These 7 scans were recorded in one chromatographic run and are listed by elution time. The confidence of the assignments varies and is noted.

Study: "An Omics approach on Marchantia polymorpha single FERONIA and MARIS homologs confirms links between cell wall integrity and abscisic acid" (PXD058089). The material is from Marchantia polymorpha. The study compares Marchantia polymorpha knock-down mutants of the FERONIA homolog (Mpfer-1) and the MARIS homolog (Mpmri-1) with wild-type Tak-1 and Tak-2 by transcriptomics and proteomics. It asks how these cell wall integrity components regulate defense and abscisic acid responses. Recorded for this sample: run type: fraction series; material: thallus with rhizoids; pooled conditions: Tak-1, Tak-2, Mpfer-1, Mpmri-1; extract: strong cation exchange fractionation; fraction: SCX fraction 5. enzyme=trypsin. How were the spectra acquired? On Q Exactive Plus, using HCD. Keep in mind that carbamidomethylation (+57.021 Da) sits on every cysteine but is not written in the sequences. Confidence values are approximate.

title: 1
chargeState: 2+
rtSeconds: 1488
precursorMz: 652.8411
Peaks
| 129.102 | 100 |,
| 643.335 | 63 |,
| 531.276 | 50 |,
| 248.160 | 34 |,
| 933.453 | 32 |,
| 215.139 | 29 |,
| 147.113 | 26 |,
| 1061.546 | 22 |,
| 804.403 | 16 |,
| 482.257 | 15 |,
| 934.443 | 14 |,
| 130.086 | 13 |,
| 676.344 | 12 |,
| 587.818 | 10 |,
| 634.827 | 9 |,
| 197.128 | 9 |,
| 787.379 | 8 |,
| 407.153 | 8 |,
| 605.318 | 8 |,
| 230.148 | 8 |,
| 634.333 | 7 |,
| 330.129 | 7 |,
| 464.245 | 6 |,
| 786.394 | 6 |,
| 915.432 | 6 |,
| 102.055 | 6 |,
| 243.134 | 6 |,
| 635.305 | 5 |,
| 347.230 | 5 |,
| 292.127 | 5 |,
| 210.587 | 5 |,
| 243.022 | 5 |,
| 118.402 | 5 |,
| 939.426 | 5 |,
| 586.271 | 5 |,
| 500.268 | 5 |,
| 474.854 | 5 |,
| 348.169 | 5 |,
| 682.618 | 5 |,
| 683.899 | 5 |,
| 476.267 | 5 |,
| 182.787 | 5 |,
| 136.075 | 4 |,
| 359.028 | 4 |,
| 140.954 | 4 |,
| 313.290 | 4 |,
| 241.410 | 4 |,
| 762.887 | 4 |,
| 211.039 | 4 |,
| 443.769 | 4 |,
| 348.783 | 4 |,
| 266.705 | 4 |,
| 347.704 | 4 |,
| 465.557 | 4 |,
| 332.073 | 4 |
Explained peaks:
147.11	y1
248.16	y2
347.23	y3
476.27	y4
605.32	y5
676.34	y6
804.40	y7
933.45	y8
1061.55	y9
531.28	y9++
587.82	y10++
243.13	b2
500.27	b4
129.10	y1-H2O
130.09	y1-NH3
230.15	y2-H2O
786.39	y7-H2O
787.38	y7-NH3
915.43	y8-H2O
482.26	b4-H2O
939.43	b8-H2O
102.06	a1
215.14	a2
643.34	precursor-H2O++
330.13	AEE internal
Candidate: EIKEQAEEVTK isolated at M+1 - 0.99
Theoretical neutral mass: 1302.6667 Da
Intensity explained: 75%
Species: Marchantia polymorpha
Order not fixed by the main ion series: none

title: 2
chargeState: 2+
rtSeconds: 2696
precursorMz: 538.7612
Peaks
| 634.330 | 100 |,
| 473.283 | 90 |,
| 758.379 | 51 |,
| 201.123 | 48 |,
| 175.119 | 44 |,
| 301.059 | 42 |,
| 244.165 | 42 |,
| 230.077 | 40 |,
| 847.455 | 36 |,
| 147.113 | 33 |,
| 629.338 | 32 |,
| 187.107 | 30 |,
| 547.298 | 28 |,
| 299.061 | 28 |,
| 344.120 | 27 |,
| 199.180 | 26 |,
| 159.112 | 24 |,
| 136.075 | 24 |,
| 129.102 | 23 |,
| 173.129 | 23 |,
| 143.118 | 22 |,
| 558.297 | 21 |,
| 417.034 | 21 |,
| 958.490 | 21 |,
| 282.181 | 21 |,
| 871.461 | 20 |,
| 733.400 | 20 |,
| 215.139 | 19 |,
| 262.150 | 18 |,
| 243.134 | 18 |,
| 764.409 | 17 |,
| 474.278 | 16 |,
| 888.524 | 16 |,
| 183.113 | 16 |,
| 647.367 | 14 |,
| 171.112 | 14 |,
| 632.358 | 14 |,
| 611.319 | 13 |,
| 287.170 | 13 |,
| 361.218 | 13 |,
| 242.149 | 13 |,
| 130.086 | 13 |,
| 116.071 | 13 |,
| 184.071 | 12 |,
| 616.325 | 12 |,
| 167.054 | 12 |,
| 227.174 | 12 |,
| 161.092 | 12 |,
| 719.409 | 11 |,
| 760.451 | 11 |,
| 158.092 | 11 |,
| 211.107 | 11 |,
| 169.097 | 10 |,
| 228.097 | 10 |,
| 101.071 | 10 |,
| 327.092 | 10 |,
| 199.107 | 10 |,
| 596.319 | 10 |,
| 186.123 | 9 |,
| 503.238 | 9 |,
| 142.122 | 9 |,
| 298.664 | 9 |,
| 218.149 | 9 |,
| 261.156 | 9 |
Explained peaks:
175.12	y1
262.15	y2
361.22	y3
547.30	y4
634.33	y5
733.40	y6
230.08	b2
344.12	b3
158.09	y1-NH3
616.33	y5-H2O
327.09	b3-NH3
Candidate: NN[+0.9840]NVSWVSR - 0.55; N[+0.9840]NNVSWVSR - 0.45
Localization is not certain.
Species: Marchantia polymorpha

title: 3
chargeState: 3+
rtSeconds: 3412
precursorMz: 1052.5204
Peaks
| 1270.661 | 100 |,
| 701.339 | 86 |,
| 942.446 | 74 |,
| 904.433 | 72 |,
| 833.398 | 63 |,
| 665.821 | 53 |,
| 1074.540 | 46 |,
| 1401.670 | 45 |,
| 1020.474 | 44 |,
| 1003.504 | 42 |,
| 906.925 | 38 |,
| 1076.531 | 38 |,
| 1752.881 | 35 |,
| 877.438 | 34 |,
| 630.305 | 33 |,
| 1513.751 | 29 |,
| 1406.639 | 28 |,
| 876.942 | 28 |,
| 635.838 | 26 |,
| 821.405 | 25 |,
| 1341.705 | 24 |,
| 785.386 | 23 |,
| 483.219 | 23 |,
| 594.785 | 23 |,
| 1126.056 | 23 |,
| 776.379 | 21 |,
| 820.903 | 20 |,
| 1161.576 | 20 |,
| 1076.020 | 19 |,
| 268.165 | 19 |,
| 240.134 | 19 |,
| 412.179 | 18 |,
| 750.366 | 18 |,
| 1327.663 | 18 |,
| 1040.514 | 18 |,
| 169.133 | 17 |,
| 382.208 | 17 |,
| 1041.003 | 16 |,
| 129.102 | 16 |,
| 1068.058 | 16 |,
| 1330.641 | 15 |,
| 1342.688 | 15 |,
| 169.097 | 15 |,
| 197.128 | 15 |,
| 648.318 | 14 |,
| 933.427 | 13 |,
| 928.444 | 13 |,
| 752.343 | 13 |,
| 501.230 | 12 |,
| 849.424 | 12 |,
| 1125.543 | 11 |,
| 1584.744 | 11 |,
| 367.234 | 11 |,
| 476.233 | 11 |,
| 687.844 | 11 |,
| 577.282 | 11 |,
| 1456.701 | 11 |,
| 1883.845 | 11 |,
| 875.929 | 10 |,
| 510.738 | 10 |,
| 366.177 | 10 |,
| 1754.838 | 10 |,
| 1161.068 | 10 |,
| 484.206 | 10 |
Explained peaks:
476.23	y4
577.28	y5
648.32	y6
776.38	y8
833.40	y9
904.43	y10
1003.50	y11
1074.54	y12
1270.66	y14
635.84	y14++
1341.71	y15
1513.75	y17
1752.88	y20
876.94	y20++
501.23	b4
1020.47	b9
510.74	b9++
594.79	b11++
630.31	b12++
1330.64	b13
665.82	b13++
1401.67	b14
701.34	b14++
785.39	b16++
820.90	b17++
849.42	b18++
906.93	b19++
942.45	b20++
1040.51	b22++
1076.02	b23++
1125.54	b24++
1161.07	b25++
129.10	y1-H2O
483.22	b4-H2O
484.21	b4-NH3
933.43	b20-H2O++
169.10	PA internal
169.13	PV-CO internal
197.13	PV internal
240.13	PAA internal
268.17	APV internal
367.23	PVAV internal
382.21	PAAAA internal
412.18	PAAGD internal
821.41	b17++ isotope
877.44	y20++ isotope
1076.53	b23++ isotope
1161.58	b25++ isotope
Candidate: KDEQPVEGHPAAAAPAAGDAPVAVAGGAATAEEK isolated at M+2 - 0.99
Theoretical neutral mass: 3152.5374 Da
Intensity explained: 86%
Species: Marchantia polymorpha
Order not fixed by the main ion series: K1-Q4, P5-H9, P10-A11, P15-A16, P21-V22, G27-A28, A31-K34

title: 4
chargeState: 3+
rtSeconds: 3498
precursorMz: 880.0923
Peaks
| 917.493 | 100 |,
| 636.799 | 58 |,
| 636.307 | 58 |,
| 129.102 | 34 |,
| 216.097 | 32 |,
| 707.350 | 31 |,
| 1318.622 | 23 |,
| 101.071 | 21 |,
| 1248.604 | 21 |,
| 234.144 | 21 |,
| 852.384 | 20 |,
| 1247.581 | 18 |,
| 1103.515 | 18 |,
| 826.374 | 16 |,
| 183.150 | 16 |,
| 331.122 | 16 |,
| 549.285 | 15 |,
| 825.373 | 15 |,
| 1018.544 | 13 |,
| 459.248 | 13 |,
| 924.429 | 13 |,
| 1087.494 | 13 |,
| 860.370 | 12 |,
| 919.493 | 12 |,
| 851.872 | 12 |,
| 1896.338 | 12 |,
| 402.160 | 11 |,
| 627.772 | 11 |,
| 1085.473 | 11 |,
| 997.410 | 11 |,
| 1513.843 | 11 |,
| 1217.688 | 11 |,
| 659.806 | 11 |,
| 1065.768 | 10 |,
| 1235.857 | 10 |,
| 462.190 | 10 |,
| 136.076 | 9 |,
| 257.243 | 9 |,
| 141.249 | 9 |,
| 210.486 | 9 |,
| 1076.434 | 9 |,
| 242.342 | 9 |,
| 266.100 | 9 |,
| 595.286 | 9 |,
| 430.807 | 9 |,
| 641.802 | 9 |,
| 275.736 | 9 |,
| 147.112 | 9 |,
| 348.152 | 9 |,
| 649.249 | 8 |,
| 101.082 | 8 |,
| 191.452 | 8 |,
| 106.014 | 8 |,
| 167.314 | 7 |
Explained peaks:
147.11	y1
234.14	y2
549.29	y5
636.31	y6
707.35	y7
917.49	y9
459.25	y9++
1018.54	y10
1247.58	y12
216.10	b2
331.12	b3
1103.52	b10
1318.62	b12
659.81	b12++
860.37	b16++
129.10	y1-H2O
851.87	b16-NH3++
101.07	a1
402.16	SQAD internal
Candidate: QSDLKSEDTVSQADNTPLASSVESK isolated at M+2 - 0.90
Theoretical neutral mass: 2635.2461 Da
Intensity explained: 52%
Species: Marchantia polymorpha
Order not fixed by the main ion series: Q1-S2, L4-V10, S11-Q12, D14-N15, P17-L18, S21-E23

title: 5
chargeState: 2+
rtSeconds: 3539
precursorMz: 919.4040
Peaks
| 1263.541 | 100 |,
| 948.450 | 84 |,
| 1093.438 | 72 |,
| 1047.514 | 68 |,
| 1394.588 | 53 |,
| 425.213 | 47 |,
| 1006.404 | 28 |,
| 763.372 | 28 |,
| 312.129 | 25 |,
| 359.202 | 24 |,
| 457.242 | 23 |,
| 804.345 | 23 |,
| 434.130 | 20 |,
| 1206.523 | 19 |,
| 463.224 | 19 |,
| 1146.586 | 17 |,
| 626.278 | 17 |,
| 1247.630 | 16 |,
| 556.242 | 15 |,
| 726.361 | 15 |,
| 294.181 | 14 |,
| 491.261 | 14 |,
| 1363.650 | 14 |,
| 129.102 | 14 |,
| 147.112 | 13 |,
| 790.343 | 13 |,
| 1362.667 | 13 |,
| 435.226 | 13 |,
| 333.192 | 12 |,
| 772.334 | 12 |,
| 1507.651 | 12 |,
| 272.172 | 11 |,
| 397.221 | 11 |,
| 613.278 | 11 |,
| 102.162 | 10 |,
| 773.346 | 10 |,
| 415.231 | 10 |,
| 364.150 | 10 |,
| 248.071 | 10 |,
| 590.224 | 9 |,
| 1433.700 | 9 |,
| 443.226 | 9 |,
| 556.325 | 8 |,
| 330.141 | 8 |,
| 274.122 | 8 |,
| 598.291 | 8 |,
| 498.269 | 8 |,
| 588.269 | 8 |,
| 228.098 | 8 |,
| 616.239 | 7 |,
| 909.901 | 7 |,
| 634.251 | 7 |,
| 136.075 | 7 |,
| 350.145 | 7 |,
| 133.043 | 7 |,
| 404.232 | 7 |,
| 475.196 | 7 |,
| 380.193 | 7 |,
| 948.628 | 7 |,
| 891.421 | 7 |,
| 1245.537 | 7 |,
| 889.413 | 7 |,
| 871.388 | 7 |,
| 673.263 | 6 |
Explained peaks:
272.17	y2
359.20	y3
588.27	y5
804.35	y7
1006.40	y9
1093.44	y10
1206.52	y11
1263.54	y12
1394.59	y13
1507.65	y14
330.14	b5
443.23	b6
1245.54	y12-H2O
312.13	b5-H2O
425.21	b6-H2O
613.28	b8-H2O
726.36	b9-H2O
415.23	a6
909.90	precursor-H2O++
Candidate: GGGGTLMGLSSDSENDSPR isolated at M+1 - 0.99
Theoretical neutral mass: 1835.7956 Da
Intensity explained: 43%
Species: Marchantia polymorpha
Order not fixed by the main ion series: G1-T5, S11-D12, S13-E14, N15-D16, P18-R19

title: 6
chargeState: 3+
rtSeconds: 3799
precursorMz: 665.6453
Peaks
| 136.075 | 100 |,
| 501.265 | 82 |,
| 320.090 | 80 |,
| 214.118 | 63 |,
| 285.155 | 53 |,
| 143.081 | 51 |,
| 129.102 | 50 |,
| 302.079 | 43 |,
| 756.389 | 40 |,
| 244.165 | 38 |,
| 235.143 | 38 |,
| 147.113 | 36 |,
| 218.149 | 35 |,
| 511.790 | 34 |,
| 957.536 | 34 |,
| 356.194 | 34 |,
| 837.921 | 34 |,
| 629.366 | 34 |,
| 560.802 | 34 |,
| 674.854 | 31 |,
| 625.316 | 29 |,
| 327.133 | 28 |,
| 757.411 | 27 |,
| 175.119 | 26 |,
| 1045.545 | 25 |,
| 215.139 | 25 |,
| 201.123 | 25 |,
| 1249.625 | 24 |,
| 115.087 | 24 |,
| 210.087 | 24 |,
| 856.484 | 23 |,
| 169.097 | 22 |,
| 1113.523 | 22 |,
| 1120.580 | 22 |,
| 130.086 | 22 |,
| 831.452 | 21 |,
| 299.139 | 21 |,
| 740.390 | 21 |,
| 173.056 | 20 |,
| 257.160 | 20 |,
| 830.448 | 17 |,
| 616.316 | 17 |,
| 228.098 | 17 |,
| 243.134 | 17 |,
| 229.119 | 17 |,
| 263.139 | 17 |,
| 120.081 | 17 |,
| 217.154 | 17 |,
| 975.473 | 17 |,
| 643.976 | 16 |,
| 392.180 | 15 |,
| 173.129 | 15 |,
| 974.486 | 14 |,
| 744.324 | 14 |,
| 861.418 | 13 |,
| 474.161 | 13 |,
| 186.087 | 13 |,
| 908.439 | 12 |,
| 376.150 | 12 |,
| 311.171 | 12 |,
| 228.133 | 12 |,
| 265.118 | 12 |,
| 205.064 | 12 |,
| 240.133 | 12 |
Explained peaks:
147.11	y1
218.15	y2
501.27	y5
629.37	y6
757.41	y7
856.48	y8
957.54	y9
1120.58	y10
560.80	y10++
1249.63	y11
625.32	y11++
674.85	y12++
756.39	y13++
837.92	y14++
173.06	b2
320.09	b3
129.10	y1-H2O
130.09	y1-NH3
201.12	y2-NH3
740.39	y7-NH3
616.32	y11-H2O++
302.08	b3-H2O
643.98	precursor-CH4SO+++
205.06	GM[+15.9949] internal
228.13	VQ internal
229.12	VE internal
235.14	YV-CO internal
257.16	QK internal
263.14	YV internal
265.12	YT internal
299.14	YY-CO internal
327.13	YY internal
392.18	YVE internal
136.08	imm Y
Candidate: N[+0.9840]GM[+15.9949]YYVEYTVQKPGEAK isolated at M+1 - 0.90
Theoretical neutral mass: 1992.9139 Da
Intensity explained: 61%
Species: Marchantia polymorpha
Order not fixed by the main ion series: N1-G2, P13-E15

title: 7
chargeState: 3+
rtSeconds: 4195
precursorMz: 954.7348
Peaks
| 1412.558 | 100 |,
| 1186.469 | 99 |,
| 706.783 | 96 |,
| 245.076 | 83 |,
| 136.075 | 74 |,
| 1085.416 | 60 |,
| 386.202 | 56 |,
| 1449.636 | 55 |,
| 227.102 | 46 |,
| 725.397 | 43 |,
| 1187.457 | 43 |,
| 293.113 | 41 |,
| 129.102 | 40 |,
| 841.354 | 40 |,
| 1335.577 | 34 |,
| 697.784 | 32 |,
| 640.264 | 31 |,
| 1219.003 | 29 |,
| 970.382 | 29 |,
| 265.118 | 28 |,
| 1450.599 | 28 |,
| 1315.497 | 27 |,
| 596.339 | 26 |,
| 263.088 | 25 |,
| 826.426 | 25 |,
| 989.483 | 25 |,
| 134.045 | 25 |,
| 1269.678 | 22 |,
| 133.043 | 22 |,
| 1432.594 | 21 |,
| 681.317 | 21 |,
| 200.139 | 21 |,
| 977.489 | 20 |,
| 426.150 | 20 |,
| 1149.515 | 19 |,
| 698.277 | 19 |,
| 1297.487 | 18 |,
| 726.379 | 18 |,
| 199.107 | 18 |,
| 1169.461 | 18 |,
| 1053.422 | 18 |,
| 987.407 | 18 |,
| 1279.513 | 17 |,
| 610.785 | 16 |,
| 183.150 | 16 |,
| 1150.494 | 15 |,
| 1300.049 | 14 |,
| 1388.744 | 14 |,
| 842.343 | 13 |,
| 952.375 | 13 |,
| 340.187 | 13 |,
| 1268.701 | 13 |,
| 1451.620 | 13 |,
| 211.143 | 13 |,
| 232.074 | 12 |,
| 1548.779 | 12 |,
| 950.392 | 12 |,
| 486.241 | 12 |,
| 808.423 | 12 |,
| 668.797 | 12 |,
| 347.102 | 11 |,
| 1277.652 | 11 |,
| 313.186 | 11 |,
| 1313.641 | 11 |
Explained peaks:
134.05	y1
263.09	y2
426.15	y3
681.32	y5
841.35	y6
970.38	y7
1085.42	y8
1186.47	y9
1315.50	y10
1412.56	y11
706.78	y11++
200.14	b2
386.20	b4
596.34	b6
826.43	b8
989.48	b9
1149.52	b10
610.79	b11++
1335.58	b12
1449.64	b13
1300.05	b22++
245.08	y2-H2O
952.38	y7-H2O
1169.46	y9-NH3
1297.49	y10-H2O
697.78	y11-H2O++
698.28	y11-NH3++
808.42	b8-H2O
486.24	b9-H2O++
1432.59	b13-NH3
183.15	PL-CO internal
199.11	PE-CO internal
211.14	PL internal
227.10	PE internal
232.07	CA internal
265.12	TY internal
293.11	YE internal
340.19	PLE internal
347.10	CAD internal
133.04	imm C(cam)
136.08	imm Y
Candidate: AKADPLETYCADNPETDECRVYED isolated at M+1 - 0.99
Theoretical neutral mass: 2860.1804 Da
Intensity explained: 74%
Species: Marchantia polymorpha
Order not fixed by the main ion series: A1-K2, A3-D4, P5-L6, E7-T8, R20-V21